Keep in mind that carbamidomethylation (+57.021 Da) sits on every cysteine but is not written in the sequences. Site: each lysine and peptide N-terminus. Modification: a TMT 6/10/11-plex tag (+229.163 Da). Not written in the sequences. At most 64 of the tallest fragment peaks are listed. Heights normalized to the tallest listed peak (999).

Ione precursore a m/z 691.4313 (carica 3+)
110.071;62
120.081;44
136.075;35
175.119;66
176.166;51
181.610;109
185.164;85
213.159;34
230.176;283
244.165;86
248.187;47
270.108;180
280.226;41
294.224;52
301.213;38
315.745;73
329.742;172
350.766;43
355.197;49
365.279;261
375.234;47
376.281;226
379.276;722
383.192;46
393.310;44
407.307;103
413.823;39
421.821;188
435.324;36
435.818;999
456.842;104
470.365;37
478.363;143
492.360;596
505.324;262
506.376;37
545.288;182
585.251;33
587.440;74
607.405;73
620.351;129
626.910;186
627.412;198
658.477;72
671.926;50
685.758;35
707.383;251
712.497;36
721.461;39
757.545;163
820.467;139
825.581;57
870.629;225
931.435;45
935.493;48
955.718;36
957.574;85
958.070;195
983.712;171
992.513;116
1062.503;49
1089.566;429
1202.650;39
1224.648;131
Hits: {"KAVLLPGDLSDEK": 0.99}
Modified residues: only the fixed ones
Bonds covered: 12 of 12
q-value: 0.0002
Neutral mass: 2071.272 Da
Stretches of unproven order: none
Peak identities:
110.071;62 none
120.081;44 none
136.075;35 none
175.119;66 none
176.166;51 none
181.610;109 none
185.164;85 none
213.159;34 none
230.176;283 none
244.165;86 none
248.187;47 none
270.108;180 none
280.226;41 none
294.224;52 b1++
301.213;38 none
315.745;73 none
329.742;172 b2++
350.766;43 none
355.197;49 none
365.279;261 none
375.234;47 none
376.281;226 y1
379.276;722 b3++
383.192;46 none
393.310;44 none
407.307;103 none
413.823;39 none
421.821;188 none
435.324;36 none
435.818;999 b4++
456.842;104 none
470.365;37 none
478.363;143 none
492.360;596 b5++
505.324;262 y2
506.376;37 none
545.288;182 y8++
585.251;33 none
587.440;74 b1
607.405;73 none
620.351;129 y3
626.910;186 b8++
627.412;198 b8++ isotope
658.477;72 b2
671.926;50 none
685.758;35 p-NH3+++
707.383;251 y4
712.497;36 none
721.461;39 none
757.545;163 b3
820.467;139 y5
825.581;57 none
870.629;225 b4
931.435;45 none
935.493;48 y6
955.718;36 a5
957.574;85 none
958.070;195 none
983.712;171 b5
992.513;116 y7
1062.503;49 none
1089.566;429 y8
1202.650;39 y9
1224.648;131 none

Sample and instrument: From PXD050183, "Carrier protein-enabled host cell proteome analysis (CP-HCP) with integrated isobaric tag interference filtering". Sample origin: Escherichia coli. Sample conditions: strain: DH5-alpha; material: cell lysate digest; medium: LB broth. Proteins were proteolysed with trypsin. The instrument in this experiment was Orbitrap Fusion; ions were fragmented by HCD.